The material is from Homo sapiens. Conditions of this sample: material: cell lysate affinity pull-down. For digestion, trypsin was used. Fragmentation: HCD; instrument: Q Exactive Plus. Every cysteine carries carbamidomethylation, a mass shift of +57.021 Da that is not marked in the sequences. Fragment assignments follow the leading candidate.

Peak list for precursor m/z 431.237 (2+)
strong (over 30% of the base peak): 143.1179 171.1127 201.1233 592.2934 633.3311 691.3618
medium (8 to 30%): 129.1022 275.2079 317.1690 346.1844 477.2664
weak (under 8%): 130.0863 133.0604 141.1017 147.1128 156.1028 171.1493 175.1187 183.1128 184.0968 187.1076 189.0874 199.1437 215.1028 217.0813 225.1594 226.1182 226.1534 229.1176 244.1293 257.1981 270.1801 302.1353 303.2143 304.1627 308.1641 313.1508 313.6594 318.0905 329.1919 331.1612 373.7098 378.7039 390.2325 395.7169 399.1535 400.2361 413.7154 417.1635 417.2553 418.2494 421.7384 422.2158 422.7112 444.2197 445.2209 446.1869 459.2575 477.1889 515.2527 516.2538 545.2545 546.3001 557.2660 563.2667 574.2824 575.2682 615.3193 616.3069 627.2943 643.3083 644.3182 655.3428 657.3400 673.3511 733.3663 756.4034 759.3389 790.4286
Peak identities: 143.1179 is a(2); 691.3618 is y(6); 171.1127 is b(2); 592.2934 is y(5); 129.1022 is y(1)-H2O; 275.2079 is y(2); 477.2664 is y(4); 346.1844 is y(6)(2+); 417.1635 is int VDSD; 395.7169 is y(7)(2+); 673.3511 is y(6)-H2O; 215.1028 is int VD; 147.1128 is y(1); 574.2824 is y(5)-H2O; 171.1493 is int VV-CO; 244.1293 is int DK; 270.1801 is b(3); 257.1981 is y(2)-H2O; 790.4286 is y(7); 130.0863 is y(1)-NH3; 187.1076 is int VD-CO; 313.1508 is int SDK-H2O; 199.1437 is int VV; 575.2682 is y(5)-NH3; 390.2325 is y(3); 331.1612 is int SDK; 446.1869 is int DSDK; 302.1353 is int VDS; 459.2575 is y(4)-H2O; 318.0905 is int DSD
Best match: AVVDSDKK (confident, 99%)
Modifications: none
Calculated mass: 860.4603 Da
Matched intensity: 63%
Backbone bonds with an ion: 7 of 7
Source protein: Probable ATP-dependent RNA helicase DDX46 (DDX46, Q7L014)
Protein positions: 273-280
Protein's organism: Homo sapiens
Measured neutral mass: 860.459 Da
Stretches of unproven order: none